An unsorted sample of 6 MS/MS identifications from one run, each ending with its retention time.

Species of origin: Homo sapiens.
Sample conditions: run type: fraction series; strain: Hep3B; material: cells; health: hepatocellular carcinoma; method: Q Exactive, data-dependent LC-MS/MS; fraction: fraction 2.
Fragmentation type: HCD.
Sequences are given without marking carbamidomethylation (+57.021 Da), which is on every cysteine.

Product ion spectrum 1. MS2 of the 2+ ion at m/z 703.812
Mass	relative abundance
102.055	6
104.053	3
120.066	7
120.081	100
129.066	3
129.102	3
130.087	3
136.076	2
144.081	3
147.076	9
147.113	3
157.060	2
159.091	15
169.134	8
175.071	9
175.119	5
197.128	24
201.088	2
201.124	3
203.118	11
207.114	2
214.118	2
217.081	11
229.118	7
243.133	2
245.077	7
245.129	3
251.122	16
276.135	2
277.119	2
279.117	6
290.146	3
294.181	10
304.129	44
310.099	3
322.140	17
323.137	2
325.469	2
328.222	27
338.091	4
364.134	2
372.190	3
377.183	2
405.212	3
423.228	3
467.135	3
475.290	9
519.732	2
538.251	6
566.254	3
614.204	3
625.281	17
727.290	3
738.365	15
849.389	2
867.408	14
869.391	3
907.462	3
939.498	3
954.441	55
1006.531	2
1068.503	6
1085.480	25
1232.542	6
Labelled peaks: y1 at 147.113, y2 at 294.181, y3 at 423.228, y4 at 538.251, y5 at 625.281, y6 at 738.365, y7 at 867.408, y8 at 954.441, y9 at 1085.480, y10 at 1232.542, b2 at 175.071, b3 at 322.140, y1-H2O at 129.102, y1-NH3 at 130.087, y3-H2O at 405.212, b2-H2O at 157.060, b3-H2O at 304.129, a2 at 147.076, int. IS at 201.124, int. SE at 217.081, int. EI at 243.133, int. DE at 245.077, int. FM-CO at 251.122, int. EF at 277.119, int. FM at 279.117, immonium E at 102.055, immonium M at 104.053, immonium F at 120.081
First choice: SSFMSEISDEFK (0.99)
RT (min): 43.7

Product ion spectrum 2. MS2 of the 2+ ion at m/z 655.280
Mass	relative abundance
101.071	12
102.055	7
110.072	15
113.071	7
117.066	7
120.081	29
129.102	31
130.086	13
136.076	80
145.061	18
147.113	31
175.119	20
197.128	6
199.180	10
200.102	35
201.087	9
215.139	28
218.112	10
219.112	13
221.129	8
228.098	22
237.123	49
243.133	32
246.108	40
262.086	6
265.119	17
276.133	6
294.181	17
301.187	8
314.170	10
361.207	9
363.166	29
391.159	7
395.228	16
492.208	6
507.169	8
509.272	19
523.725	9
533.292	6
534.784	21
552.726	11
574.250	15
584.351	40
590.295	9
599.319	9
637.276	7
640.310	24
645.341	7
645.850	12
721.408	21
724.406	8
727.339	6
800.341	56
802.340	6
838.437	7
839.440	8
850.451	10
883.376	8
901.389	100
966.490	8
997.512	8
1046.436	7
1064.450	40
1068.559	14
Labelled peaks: y1 at 147.113, y2 at 294.181, y3 at 395.228, y4 at 509.272, y5 at 640.310, y6 at 800.341, y7 at 901.389, y8 at 1064.450, b2 at 145.061, b3 at 246.108, y1-H2O at 129.102, y1-NH3 at 130.086, y7-H2O at 883.376, y8-H2O at 1046.436, y8-H2O^2 at 523.725, y9-H2O^2 at 574.250, b3-H2O at 228.098, b4-H2O at 391.159, b5-H2O at 492.208, a2 at 117.066, a3 at 218.112, int. TY-CO at 237.123, int. TC at 262.086, int. TY at 265.119, int. NTF at 363.166, int. TCMN at 507.169, immonium F at 120.081, immonium Y at 136.076
First choice: SGTYTCMNTFK (0.99)
Likely also present: LEAFEHPNVVR, charge 2, m/z 655.85; its peaks: y1 at 175.119, b2 at 243.133, b3 at 314.170, y5 at 584.351, y6 at 721.408, b6 at 727.339, y7 at 850.451, y9 at 1068.559
RT (min): 21.4

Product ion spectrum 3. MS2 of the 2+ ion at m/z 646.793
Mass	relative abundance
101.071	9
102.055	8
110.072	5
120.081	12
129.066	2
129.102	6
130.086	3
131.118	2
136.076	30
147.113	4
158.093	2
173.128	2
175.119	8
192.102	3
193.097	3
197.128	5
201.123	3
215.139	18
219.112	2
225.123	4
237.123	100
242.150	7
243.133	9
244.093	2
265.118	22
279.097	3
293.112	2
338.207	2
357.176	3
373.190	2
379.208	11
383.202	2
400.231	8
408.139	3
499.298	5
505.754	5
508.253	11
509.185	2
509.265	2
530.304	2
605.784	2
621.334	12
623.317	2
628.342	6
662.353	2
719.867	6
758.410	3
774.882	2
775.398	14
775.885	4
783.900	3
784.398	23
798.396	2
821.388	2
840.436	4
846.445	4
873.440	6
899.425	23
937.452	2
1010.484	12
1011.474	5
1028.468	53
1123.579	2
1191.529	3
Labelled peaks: y1 at 175.119, y3 at 379.208, y4 at 508.253, y5 at 621.334, y6 at 784.398, y7 at 899.425, y8 at 1028.468, y9 at 1191.529, b2 at 265.118, b4 at 509.185, y1-NH3 at 158.093, a2 at 237.123, int. LE-CO at 215.139, int. LE-H2O at 225.123, int. LE at 243.133, int. DY at 279.097, int. YE at 293.112, int. YED at 408.139, immonium E at 102.055, immonium F at 120.081, immonium Y at 136.076
First choice: TYEDYLEGFR (0.99)
RT (min): 35.3

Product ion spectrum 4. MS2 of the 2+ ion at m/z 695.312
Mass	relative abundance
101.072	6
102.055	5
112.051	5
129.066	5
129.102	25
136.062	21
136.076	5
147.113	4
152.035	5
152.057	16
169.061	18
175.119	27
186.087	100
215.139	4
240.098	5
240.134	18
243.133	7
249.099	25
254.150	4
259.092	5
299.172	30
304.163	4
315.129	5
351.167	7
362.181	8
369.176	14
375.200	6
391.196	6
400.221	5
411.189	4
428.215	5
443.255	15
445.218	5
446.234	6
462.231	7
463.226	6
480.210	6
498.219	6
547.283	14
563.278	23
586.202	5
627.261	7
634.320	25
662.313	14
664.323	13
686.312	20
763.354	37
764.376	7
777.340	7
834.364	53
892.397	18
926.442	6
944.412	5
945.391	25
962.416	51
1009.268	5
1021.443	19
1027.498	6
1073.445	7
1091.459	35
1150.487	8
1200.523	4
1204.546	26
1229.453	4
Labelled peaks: y1 at 175.119, y2 at 304.163, y3 at 375.200, y4 at 446.234, y5 at 547.283, y6 at 662.313, y7 at 777.340, y8 at 834.364, y9 at 962.416, y10 at 1091.459, y11 at 1204.546, b2 at 186.087, b3 at 299.172, b4 at 428.215, y9-NH3 at 945.391, y10-H2O at 1073.445, b2-NH3 at 169.061, b4-NH3 at 411.189, a4 at 400.221, parent-H2O^2 at 686.312, int. LE-CO at 215.139, int. LE at 243.133, int. EQG at 315.129, immonium Q at 101.072, immonium E at 102.055
First choice: GQLEQGDDTAAER (0.90)
RT (min): 12.8

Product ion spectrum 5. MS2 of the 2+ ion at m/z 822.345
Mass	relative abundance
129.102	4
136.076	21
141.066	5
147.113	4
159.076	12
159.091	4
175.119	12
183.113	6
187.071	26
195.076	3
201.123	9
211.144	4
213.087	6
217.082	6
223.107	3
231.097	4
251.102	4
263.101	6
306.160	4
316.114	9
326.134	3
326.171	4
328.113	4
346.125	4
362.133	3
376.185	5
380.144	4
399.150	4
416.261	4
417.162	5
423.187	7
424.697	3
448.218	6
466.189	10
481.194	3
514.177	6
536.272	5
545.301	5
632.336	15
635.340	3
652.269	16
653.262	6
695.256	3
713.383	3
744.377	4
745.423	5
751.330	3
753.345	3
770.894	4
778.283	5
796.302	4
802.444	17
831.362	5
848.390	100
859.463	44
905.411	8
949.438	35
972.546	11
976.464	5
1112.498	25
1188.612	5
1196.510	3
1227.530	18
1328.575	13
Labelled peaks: y1 at 175.119, y2 at 306.160, y3 at 466.189, y4 at 652.269, y5 at 751.330, y6 at 848.390, y6^2 at 424.697, y7 at 949.438, y8 at 1112.498, y9 at 1227.530, y10 at 1328.575, b2 at 187.071, b3 at 316.114, b4 at 417.162, b6 at 695.256, b7 at 796.302, y6-NH3 at 831.362, b4-H2O at 399.150, b5-H2O at 514.177, b7-H2O at 778.283, a2 at 159.076, int. ET-H2O at 213.087, int. TD at 217.082, int. ET at 231.097, int. ETD-H2O at 328.113, int. ETD at 346.125, int. TDY-H2O at 362.133, int. TDY at 380.144, int. TDYT at 481.194, immonium Y at 136.076, immonium W at 159.091
First choice: GEETDYTPVWCMR (0.99)
RT (min): 34.4

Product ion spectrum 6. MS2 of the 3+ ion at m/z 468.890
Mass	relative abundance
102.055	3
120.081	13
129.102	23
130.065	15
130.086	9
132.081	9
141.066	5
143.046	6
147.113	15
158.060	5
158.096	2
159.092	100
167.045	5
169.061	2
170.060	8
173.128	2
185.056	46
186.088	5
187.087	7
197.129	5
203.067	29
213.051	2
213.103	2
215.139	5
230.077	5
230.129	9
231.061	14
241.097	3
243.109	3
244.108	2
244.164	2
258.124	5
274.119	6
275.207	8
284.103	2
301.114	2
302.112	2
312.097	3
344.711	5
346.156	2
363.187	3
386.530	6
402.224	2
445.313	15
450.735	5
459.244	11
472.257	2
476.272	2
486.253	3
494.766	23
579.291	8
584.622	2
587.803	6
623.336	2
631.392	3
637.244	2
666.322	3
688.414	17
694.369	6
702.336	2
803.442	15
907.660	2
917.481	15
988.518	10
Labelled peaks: y1 at 147.113, y2 at 275.207, y4 at 445.313, y5 at 631.392, y6 at 688.414, y6^2 at 344.711, y7 at 803.442, y7^2 at 402.224, y8 at 917.481, y8^2 at 459.244, y9 at 988.518, y9^2 at 494.766, y10^2 at 587.803, b2 at 231.061, y1-H2O at 129.102, y1-NH3 at 130.086, y8-NH3^2 at 450.735, y9-NH3^2 at 486.253, y10-NH3^2 at 579.291, b2-H2O at 213.051, a2 at 203.067, int. AN at 186.088, int. ND at 230.077, int. WA-CO at 230.129, int. GW at 244.108, int. WA at 258.124, int. DW-CO at 274.119, int. AND at 301.114, int. DW at 302.112, immonium W at 159.092
First choice: DDWANDGWGLKK (0.99)
RT (min): 28.9